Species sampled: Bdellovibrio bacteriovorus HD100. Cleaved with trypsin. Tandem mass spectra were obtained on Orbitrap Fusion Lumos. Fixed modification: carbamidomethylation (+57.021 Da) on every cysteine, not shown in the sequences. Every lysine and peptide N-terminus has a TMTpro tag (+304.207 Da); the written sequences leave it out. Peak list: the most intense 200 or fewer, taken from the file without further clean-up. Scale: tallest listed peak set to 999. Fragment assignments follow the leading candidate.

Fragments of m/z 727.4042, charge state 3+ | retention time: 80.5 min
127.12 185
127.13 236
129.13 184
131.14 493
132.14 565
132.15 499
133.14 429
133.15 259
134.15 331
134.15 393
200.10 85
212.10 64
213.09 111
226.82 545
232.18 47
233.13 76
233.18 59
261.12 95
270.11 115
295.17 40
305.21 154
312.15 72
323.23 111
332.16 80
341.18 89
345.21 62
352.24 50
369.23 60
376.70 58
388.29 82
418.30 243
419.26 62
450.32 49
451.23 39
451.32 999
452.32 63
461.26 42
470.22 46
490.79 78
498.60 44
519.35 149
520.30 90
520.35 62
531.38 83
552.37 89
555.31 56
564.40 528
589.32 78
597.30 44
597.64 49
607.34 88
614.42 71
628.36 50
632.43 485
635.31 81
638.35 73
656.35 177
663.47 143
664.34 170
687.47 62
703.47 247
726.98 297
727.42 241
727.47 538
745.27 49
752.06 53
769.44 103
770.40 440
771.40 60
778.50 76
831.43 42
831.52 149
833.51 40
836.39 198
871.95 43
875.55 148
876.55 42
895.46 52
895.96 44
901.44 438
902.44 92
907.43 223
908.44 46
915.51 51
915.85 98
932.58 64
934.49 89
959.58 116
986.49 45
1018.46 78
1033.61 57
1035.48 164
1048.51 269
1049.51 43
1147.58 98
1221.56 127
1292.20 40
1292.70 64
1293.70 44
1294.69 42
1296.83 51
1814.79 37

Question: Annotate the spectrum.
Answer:
tag reporter	127.12
tag reporter	127.13
tag reporter	129.13
tag reporter	131.14
tag reporter	132.14
tag reporter	132.15
tag reporter	133.14
tag reporter	133.15
tag reporter	134.15
tag reporter	134.15
internal GPD	270.11
cleaved tag	305.21
internal PDV	312.15
b1	419.26
y1	451.32
y1+i	452.32
b2	520.30
y2	564.40
b3-18	589.32
b3	607.34
y3	663.47
b4	770.40
b4+i	771.40
y4	778.50
y5	875.55
y5+i	876.55
b5	901.44
b5+i	902.44
b6	1048.51
b6+i	1049.51
b7	1147.58

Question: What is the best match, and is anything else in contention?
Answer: NTSYMFVTGPDVIK (prob. 99%)

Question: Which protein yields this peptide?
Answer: Propionyl-CoA carboxylase beta chain (pccB, Q6MGR4), residues 194 to 207.